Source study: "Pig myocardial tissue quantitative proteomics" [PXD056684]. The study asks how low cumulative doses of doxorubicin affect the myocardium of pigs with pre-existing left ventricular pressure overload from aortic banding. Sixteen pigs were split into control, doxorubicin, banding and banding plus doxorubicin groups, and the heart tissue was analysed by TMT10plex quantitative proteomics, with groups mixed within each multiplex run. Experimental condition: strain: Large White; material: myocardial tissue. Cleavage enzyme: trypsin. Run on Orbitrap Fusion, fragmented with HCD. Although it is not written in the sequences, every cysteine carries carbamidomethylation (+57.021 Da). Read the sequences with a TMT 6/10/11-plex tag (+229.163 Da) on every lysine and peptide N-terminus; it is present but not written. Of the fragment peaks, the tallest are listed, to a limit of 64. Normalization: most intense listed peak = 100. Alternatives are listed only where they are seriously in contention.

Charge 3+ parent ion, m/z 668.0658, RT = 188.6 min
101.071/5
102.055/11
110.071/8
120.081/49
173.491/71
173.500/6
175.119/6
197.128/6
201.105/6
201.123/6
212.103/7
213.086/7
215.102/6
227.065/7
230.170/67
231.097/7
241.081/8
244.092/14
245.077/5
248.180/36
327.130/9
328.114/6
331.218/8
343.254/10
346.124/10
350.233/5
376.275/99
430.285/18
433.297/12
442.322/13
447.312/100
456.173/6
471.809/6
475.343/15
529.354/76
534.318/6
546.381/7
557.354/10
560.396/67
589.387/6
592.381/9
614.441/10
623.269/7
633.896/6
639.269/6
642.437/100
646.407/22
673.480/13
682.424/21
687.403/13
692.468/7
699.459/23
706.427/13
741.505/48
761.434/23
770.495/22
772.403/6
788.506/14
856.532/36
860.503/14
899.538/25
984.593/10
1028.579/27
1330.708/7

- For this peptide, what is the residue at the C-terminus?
  Lysine (K)

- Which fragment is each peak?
  376.275 y1; 447.312 y2; 560.396 y3; 673.480 y4; 788.506 y5; 331.218 b1; 430.285 b2; 529.354 b3; 642.437 b4; 741.505 b5; 856.532 b6; 984.593 b7; 770.495 y5-H2O; 899.538 y6-H2O; 614.441 a4; 213.086 internal TE-H2O; 215.102 internal VD; 227.065 internal ED-H2O; 231.097 internal TE; 244.092 internal DQ; 245.077 internal ED; 328.114 internal TED-H2O; 346.124 internal TED; 101.071 immonium Q; 102.055 immonium E; 230.170 intact tag

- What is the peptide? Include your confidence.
  1. TVVLVDQTEDILAK	99%

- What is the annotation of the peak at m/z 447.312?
  m/z 447.312 is y2: the last 2 residues (AK), charge 1+.

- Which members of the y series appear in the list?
  y1, y2, y3, y4 and y5.

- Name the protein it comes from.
  Hydroxyacyl-coenzyme A dehydrogenase, mitochondrial (HADH, P00348), residues 52 to 65.

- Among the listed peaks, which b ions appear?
  b1, b2, b3, b4, b5, b6 and b7.